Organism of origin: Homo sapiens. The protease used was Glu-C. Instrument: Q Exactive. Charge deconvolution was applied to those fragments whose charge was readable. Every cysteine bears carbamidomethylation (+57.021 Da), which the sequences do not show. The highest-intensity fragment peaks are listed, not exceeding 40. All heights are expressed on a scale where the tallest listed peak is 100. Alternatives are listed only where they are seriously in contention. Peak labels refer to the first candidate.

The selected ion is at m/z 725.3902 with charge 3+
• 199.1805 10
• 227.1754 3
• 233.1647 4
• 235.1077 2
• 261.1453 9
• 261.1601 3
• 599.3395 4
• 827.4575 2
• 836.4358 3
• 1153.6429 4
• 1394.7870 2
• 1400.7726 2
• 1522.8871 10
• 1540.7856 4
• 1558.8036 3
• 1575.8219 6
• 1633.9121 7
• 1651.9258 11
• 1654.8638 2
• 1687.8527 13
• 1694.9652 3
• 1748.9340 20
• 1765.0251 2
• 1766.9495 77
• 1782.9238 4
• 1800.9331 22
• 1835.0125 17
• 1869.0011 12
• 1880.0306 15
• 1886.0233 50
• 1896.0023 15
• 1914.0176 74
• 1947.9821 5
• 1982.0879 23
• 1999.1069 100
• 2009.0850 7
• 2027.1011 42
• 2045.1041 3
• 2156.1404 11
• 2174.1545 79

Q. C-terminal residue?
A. Glutamate, written E.

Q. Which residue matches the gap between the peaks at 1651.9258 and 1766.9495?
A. Observed difference: 115.0237. Matching residue: aspartate (D). Residue mass: 115.0269.

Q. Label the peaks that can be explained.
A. y2 at 261.15; y13 at 1575.82; y16 at 1947.98; b2 at 227.18; b5 at 599.34; b9 at 1153.64; b12 at 1394.79; b13 at 1522.89; b14 at 1651.93; b15 at 1766.95; b16 at 1914.02; b17 at 2027.10; y13-NH3 at 1558.80; y15-H2O at 1800.93; b14-H2O at 1633.91; b15-H2O at 1748.93; b16-H2O at 1896.00; b17-H2O at 2009.09; a2 at 199.18; a16 at 1886.02; a17 at 1999.11; p at 2174.15; int. FL-CO at 233.16; int. FL at 261.16

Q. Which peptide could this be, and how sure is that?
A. LLEKDRQNRLGAKEDFLE - 99%

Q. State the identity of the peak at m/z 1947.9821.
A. Assignment for m/z 1947.9821: y16, i.e. the last 16 residues (EKDRQNRLGAKEDFLE), charge 1+.

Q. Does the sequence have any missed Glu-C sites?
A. Yes; the enzyme missed 2, after E3 and E14.

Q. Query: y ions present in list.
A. y2, y13 and y16.